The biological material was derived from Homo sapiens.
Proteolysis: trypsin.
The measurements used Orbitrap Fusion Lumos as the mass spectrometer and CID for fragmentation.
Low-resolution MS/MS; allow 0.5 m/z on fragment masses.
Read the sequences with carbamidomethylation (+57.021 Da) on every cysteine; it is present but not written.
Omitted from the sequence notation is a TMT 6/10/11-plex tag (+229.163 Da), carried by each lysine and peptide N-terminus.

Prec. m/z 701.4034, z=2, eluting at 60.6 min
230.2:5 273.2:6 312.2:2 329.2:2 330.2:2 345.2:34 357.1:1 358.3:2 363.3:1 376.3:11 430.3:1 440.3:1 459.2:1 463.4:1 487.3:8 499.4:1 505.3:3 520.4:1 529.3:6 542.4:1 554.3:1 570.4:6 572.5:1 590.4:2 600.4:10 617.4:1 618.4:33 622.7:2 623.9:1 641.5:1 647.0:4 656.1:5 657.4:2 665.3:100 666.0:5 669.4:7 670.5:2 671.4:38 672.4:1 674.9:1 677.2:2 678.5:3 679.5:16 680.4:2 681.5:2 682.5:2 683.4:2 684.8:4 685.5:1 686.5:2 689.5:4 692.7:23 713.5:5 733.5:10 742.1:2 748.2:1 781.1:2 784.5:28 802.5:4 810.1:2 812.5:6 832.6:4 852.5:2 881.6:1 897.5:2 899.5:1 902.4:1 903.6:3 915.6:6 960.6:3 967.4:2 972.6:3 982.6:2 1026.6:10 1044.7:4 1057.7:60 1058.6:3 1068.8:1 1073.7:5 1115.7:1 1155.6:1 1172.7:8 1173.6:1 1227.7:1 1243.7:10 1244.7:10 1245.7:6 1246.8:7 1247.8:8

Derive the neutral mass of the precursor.
1400.792 Da. Working: subtract the proton mass 1.00728 from the m/z, then multiply by 2.

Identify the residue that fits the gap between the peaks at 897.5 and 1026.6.
The distance between the peaks is 129.1, which fits the residue mass of glutamate (E), 129.0.

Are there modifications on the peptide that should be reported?
No, none.

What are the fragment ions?
y1 = 376.3; y2 = 505.3; y3 = 618.4; y4 = 733.5; y5 = 832.6; y6 = 903.6; y7 = 960.6; y8 = 1057.7; y8++ = 529.3; b1 = 345.2; b4 = 570.4; b5 = 669.4; b6 = 784.5; b7 = 897.5; b8 = 1026.6; y2-H2O = 487.3; y3-H2O = 600.4; p-H2O++ = 692.7; b5 isotope = 670.5; y8 isotope = 1058.6

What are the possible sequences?
#1 DPGAVDLEK 99%

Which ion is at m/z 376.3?
m/z 376.3, ion y1, the last residue (K), charge 1+.

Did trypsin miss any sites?
No missed sites.

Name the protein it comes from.
MIF4G domain-containing protein (MIF4GD, A9UHW6), residues 28 to 36.

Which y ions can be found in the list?
y1, y2, y3, y4, y5, y6, y7 and y8.